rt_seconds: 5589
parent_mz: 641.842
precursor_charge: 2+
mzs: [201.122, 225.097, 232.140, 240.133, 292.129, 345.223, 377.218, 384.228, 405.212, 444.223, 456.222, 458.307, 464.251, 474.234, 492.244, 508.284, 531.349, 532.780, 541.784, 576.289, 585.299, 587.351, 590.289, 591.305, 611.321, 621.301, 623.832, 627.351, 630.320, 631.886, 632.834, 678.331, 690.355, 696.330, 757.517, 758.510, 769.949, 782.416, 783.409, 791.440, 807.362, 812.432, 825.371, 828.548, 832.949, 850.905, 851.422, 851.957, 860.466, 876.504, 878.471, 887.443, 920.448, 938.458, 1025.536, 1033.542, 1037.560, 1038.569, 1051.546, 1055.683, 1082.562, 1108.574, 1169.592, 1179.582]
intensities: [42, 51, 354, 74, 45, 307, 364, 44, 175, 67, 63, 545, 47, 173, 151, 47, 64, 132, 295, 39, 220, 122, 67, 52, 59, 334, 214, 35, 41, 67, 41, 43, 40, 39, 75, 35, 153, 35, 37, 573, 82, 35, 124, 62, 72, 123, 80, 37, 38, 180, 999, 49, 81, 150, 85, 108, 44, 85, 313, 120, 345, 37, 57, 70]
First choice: LSGFSFGELLGR
Match confidence: very strong, 99%
Mods: none
Calculated monoisotopic mass: 1281.6717 Da
Explained intensity: 75%
Backbone bonds with an ion: 10 of 11
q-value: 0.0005
Stretches of unproven order: F6-G7
Peak identities:
- 232.140: y2
- 345.223: y3
- 458.307: y4
- 587.351: y5
- 791.440: y7
- 878.471: y8
- 1025.536: y9
- 1082.562: y10
- 541.784: y10 2+
- 1169.592: y11
- 585.299: y11 2+
- 201.122: b2
- 405.212: b4
- 492.244: b5
- 696.330: b7
- 825.371: b8
- 938.458: b9
- 1051.546: b10
- 1108.574: b11
- 627.351: y6-NH3
- 860.466: y8-H2O
- 532.780: y10-H2O 2+
- 576.289: y11-H2O 2+
- 240.133: b3-H2O
- 474.234: b5-H2O
- 621.301: b6-H2O
- 807.362: b8-H2O
- 920.448: b9-H2O
- 1033.542: b10-H2O
- 377.218: a4
- 464.251: a5
- 632.834: parent-H2O 2+
- 292.129: int. SGF

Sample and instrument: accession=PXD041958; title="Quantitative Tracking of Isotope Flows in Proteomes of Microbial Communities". The study develops a proteomic stable isotope probing method that identifies and quantifies 15N incorporation into thousands of proteins from microbial community samples. It was validated with acid mine drainage biofilm standards of known 15N enrichment and then used to follow 15N flow from established into regrowing biofilms over time. These runs are repeat injections of one dynamic SIP sample at the first time point. Digest: trypsin. Precursors were fragmented using CID; instrument: LTQ Orbitrap Velos.